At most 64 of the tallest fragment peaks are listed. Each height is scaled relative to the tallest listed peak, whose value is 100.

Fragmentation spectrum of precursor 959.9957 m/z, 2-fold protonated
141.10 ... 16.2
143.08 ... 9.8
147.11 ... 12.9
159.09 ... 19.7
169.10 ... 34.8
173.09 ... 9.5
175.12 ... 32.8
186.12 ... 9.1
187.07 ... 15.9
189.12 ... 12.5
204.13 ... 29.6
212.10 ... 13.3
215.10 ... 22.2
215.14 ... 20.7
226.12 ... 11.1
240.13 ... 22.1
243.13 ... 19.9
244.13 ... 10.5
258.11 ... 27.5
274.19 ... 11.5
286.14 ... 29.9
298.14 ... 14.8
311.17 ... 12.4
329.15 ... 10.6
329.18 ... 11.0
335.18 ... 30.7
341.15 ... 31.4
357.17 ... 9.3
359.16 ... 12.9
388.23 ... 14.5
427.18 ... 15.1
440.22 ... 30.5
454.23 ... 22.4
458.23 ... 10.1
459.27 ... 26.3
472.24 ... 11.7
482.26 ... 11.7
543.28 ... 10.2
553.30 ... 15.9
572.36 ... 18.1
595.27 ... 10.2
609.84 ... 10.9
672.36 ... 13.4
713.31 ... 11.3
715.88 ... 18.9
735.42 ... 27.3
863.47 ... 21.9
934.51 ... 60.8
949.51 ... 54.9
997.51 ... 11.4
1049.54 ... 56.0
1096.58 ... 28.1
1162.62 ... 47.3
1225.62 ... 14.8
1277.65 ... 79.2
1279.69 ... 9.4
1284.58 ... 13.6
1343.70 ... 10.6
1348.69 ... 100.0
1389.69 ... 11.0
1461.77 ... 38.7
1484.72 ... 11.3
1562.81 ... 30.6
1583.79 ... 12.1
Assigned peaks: 175.12 = y1, 274.19 = y2, 388.23 = y3, 459.27 = y4, 572.36 = y5, 735.42 = y6, 863.47 = y7, 934.51 = y8, 1049.54 = y9, 1162.62 = y10, 1277.65 = y11, 1348.69 = y12, 1461.77 = y13, 1562.81 = y14, 215.10 = b2, 286.14 = b3, 357.17 = b4, 458.23 = b5, 440.22 = b5-18, 553.30 = b6-18, 329.18 = a4, 143.08 = internal-AA, 173.09 = internal-AT, 187.07 = internal-DA, 215.14 = internal-TL, 226.12 = internal-AAT-18, 244.13 = internal-AAT, 258.11 = internal-DAA, 359.16 = internal-DAAT
Peptide: VDAATLADLDAQYLANVR
Chance of being right: 0.99
Molecular formula: C83H135N23O29; Error: -1.4 ppm; Cleavages seen: 16 of 17; Taxon: Frankia alni; Precursor neutral mass: 1917.977 Da

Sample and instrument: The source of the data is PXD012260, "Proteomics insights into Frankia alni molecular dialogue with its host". The sample was prepared from Frankia alni ACN14a. Sample details: strain: ACN14a. The proteins had been digested by trypsin. Instrument of acquisition: Q Exactive.